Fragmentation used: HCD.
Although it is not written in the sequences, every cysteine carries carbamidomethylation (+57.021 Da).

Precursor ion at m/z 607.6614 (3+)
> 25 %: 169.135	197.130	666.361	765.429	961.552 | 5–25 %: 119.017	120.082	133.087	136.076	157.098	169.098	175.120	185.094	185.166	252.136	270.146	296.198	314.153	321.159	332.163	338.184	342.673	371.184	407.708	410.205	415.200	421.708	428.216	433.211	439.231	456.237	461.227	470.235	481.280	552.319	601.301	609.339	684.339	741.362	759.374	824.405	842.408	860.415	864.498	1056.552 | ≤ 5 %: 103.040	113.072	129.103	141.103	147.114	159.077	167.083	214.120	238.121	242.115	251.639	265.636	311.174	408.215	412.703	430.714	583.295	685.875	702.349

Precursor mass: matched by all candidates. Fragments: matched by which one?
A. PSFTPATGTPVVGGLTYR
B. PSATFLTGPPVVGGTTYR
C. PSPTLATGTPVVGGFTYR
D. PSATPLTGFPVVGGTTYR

PSFTPATGTPVVGGLTYR, candidate A. Matching b and y ions: 18 for A, 4 for B, 4 for C and 4 for D.

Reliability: near certain, 99%
Peak annotations: 120.082 = Imm-F; 136.076 = Imm-Y; 141.103 = internal PA-CO; 157.098 = a2; 159.077 = internal TG; 167.083 = b2-H2O; 169.098 = internal PA; 169.135 = internal PV-CO; 175.120 = y1; 185.094 = b2; 197.130 = internal PV; 214.120 = internal VGG; 252.136 = internal TPA-H2O; 270.146 = internal TPA; 296.198 = internal PVV; 314.153 = b3-H2O; 321.159 = y2-NH3; 332.163 = b3; 338.184 = y2; 415.200 = b4-H2O; 428.216 = internal PATGT; 433.211 = b4; 439.231 = y3; 481.280 = y9^2; 552.319 = y4; 583.295 = b6-H2O; 601.301 = b6; 609.339 = y5; 666.361 = y6; 684.339 = b7-H2O; 685.875 = y14-H2O^2; 702.349 = b7; 741.362 = b8-H2O; 759.374 = b8; 765.429 = y7; 842.408 = b9-H2O; 860.415 = b9; 864.498 = y8; 961.552 = y9; 1056.552 = b11